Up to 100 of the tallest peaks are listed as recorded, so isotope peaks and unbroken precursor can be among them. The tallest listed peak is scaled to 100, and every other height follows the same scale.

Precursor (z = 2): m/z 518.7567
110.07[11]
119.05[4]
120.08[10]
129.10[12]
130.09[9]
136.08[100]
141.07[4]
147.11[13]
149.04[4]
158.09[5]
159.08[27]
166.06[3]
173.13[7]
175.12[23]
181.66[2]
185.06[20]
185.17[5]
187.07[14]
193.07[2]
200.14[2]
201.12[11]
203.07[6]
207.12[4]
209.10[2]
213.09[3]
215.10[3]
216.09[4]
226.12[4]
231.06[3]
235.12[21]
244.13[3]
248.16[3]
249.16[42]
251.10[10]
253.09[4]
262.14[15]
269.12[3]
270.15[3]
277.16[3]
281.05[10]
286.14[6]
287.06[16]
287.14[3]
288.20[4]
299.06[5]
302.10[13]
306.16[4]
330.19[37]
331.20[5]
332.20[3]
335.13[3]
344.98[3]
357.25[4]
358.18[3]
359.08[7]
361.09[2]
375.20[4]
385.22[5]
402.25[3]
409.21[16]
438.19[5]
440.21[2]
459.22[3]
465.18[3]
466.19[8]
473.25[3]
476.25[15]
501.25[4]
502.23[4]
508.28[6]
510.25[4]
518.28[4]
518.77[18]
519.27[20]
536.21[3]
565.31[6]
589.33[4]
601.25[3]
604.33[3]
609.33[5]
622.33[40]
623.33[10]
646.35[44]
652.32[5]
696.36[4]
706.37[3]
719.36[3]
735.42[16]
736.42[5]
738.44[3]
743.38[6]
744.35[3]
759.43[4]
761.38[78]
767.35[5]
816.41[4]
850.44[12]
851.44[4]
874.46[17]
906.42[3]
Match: DADLGYNLR (firm)
Mods: none
Formula: C44H69N13O16
Bonds covered: 7 of 8
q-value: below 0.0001
Protein: Probable zinc metalloprotease Zmp1 (zmp1, I6X8R2)
Position in protein: 221-229
Organism: Mycobacterium tuberculosis
Observed mass: 1035.499 Da
Identified fragments: 175.12 -> y1, 288.20 -> y2, 402.25 -> y3, 565.31 -> y4, 622.33 -> y5, 735.42 -> y6, 850.44 -> y7, 187.07 -> b2, 302.10 -> b3, 158.09 -> y1-NH3, 385.22 -> y3-NH3, 159.08 -> a2, 286.14 -> int(DLG), 335.13 -> int(GYN), 136.08 -> imm Y, 623.33 -> y5 M+1, 736.42 -> y6 M+1, 851.44 -> y7 M+1
Probably co-isolated: DDPHAC(+57.02)YSTVFDK [z=3] - 147.11 -> y1, 231.06 -> b2, 262.14 -> y2, 409.21 -> y3, 465.18 -> b4, 508.28 -> y4, 536.21 -> b5, 609.33 -> y5, 696.36 -> y6

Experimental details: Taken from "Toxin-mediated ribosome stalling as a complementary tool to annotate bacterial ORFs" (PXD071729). This sample is of Mycobacterium tuberculosis H37Rv origin. Protein digestion was performed with trypsin. Data acquired on Orbitrap Eclipse.